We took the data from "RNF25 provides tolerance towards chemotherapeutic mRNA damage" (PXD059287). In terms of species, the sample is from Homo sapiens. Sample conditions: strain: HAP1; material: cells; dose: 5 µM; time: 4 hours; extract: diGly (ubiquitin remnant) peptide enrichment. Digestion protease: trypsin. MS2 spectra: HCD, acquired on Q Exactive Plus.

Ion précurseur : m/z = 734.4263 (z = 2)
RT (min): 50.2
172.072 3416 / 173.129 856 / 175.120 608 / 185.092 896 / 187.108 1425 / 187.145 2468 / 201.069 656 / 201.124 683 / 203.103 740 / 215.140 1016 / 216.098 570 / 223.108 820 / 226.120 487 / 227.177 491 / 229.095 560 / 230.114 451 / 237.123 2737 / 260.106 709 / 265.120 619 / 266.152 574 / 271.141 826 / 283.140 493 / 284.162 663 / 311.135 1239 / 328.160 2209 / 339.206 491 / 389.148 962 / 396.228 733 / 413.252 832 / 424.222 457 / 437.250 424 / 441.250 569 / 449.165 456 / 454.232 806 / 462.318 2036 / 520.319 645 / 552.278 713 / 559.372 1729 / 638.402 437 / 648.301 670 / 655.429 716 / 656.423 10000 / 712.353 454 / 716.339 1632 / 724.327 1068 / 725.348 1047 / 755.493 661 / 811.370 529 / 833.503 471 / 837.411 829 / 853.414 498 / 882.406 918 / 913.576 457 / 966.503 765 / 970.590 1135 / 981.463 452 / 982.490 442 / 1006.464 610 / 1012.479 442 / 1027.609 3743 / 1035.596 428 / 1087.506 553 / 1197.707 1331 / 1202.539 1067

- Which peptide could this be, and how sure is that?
  1. GNVGIGGSAVPPPPIK[Label:13C(6)15N(2)]	very high, 99%

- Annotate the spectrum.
  462.32 [y4]; 559.37 [y5]; 656.42 [y6]; 755.49 [y7]; 913.58 [y9]; 970.59 [y10]; 1027.61 [y11]; 1197.71 [y13]; 172.07 [b2]; 271.14 [b3]; 328.16 [b4]; 441.25 [b5]; 311.14 [b4-NH3]; 424.22 [b5-NH3]; 413.25 [a5]; 216.10 [GSA internal]

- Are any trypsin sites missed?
  No missed sites.

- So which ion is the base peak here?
  At m/z 656.423 the ion is y6, which denotes the last 6 residues (PPPPIK), charge 1+.

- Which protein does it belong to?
  YTH domain-containing family protein 3 (YTHDF3, Q7Z739), residues 256 to 271.